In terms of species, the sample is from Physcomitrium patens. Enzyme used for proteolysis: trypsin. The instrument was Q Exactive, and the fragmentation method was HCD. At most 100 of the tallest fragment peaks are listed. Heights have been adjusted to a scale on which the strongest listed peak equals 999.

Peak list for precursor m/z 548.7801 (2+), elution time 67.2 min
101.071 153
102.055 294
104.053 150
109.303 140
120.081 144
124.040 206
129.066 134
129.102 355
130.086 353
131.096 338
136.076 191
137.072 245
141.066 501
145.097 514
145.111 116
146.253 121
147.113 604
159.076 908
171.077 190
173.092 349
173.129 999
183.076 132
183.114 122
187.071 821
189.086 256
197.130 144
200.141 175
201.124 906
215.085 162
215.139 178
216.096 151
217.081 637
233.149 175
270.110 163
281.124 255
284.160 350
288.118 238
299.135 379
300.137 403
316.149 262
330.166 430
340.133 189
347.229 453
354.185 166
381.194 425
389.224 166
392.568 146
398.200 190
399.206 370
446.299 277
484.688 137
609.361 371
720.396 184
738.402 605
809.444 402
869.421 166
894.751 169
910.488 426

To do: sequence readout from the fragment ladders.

The precursor at m/z 548.7801, charge 2+, has a neutral mass of 1095.546 Da.

From the C-terminus, the y series, with water plus one proton (19.018) as its origin:
y1 147.113: +128.095 = K
y3 347.229: +200.116 = a gap (could be L/I + S, or T + V, in either order)
y4 446.299: +99.070 = V
y5 609.361: +163.062 = Y
y6 738.402: +129.041 = E
y7 809.444: +71.042 = A
y8 910.488: +101.044 = T
Last y ion to MH+: 186.06 = a gap (could be W, or A + D, or E + G, in either order)

With a proton (1.007) as the starting point, the b ladder from the N-terminus reads:
b(n) 187.071: +186.064 = a gap (could be W, or A + D, or E + G, in either order)
b(n) 288.118: +101.047 = T

Putting the steps together: (186.064 Da)TAEYV(200.116 Da)K. This is not a full sequence.

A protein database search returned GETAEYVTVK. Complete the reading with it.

186.064 = GE (calculated 186.064)
200.116 = TV (calculated 200.116)
Calculated mass 1095.545 Da; observed 1095.546 Da.

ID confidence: very high, 99%
Marked peaks:
mz,ion
147.113,y1
347.229,y3
446.299,y4
609.361,y5
738.402,y6
809.444,y7
910.488,y8
187.071,b2
288.118,b3
129.102,y1-H2O
130.086,y1-NH3
720.396,y6-H2O
270.110,b3-H2O
159.076,a2
102.055,immonium E
136.076,immonium Y